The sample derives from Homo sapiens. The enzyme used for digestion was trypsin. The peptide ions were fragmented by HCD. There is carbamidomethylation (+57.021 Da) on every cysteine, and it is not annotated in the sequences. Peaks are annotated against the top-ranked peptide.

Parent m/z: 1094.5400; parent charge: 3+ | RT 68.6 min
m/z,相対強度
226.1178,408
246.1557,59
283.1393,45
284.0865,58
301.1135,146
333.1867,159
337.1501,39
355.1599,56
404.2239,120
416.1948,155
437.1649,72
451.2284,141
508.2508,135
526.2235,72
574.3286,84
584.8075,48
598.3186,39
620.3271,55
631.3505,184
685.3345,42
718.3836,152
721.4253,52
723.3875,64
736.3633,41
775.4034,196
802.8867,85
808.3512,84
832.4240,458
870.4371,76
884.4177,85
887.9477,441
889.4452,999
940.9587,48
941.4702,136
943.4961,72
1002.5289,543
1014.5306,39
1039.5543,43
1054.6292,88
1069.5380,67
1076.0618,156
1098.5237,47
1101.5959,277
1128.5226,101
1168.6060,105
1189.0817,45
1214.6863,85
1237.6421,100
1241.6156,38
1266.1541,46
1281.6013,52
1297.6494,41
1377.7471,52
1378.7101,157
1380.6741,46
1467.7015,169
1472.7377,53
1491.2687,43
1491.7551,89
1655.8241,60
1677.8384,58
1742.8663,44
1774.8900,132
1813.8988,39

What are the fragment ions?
{"y2": 246.1557, "y3": 333.1867, "y4": 404.2239, "y6": 574.3286, "y7": 631.3505, "y8": 718.3836, "y9": 775.4034, "y10": 832.4240, "y11": 889.4452, "y12": 1002.5289, "y13": 1101.5959, "y14": 1214.6863, "y15": 1377.7471, "y17": 1655.8241, "y18": 1742.8663, "y19": 1813.8988, "y27 2+": 1237.6421, "y28 2+": 1266.1541, "y30 2+": 1378.7101, "y32 2+": 1491.2687, "b2": 301.1135, "b4": 526.2235, "b7": 808.3512, "b2-NH3": 284.0865, "internal PQ": 226.1178, "internal PQG": 283.1393, "internal EPQ-H2O": 337.1501, "internal EPQ": 355.1599, "internal ASYD": 437.1649, "internal PQPQ": 451.2284, "internal PQPQG": 508.2508}

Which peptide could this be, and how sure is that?
[Carbamyl]-QEPQPQGPPPAAGAVASYDYLVIGGGSGGLASAR
How sure: confident
Other contenders: nothing close

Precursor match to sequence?
Compared with the calculated m/z (1094.5444), the error amounts to -4.0 ppm.

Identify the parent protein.
Glutathione reductase, mitochondrial (GSR, P00390), residues 48 to 81.